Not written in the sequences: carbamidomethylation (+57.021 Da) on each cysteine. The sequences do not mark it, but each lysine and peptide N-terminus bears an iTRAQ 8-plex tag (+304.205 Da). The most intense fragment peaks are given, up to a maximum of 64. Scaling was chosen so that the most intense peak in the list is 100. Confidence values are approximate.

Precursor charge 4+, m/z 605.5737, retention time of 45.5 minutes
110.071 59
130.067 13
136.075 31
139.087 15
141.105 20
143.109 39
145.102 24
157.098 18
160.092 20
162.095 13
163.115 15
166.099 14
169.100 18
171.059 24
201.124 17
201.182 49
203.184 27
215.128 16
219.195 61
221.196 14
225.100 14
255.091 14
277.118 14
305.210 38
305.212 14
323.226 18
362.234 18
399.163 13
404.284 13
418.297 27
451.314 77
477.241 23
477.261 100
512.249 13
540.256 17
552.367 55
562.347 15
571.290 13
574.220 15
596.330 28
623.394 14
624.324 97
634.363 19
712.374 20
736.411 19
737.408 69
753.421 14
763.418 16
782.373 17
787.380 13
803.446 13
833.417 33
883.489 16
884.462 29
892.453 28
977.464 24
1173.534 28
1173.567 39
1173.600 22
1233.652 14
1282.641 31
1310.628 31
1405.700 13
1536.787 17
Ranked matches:
1. GDFLFSSDHLIEMATK, probability 99%
Chemical formula: C95[13C]14H171N25[15N]2O32S | Intensity explained: 43% | Backbone bonds with an ion: 13 of 15 | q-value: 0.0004 | Protein match: Unconventional myosin-Ib (Myo1b, P46735) | Position in protein: 1032-1047 | Protein's organism: Mus musculus | Order not shown by the fragments: S6-D8
Labelled peaks: immonium H = 110.071, tag ion = 305.212, b1 = 362.234, y1 = 451.314, b2 = 477.261, y2 = 552.367, a3 = 596.330, y3 = 623.394, b3 = 624.324, b10^2 = 712.374, b4 = 737.408, b12^2 = 833.417, y5 = 883.489, b5 = 884.462, b8 = 1173.567, b9 = 1310.628, b10-H2O = 1405.700, b11 = 1536.787

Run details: The sample analysed here came from Mus musculus. The protein sample was treated with trypsin for digestion. Recorded on TripleTOF 5600.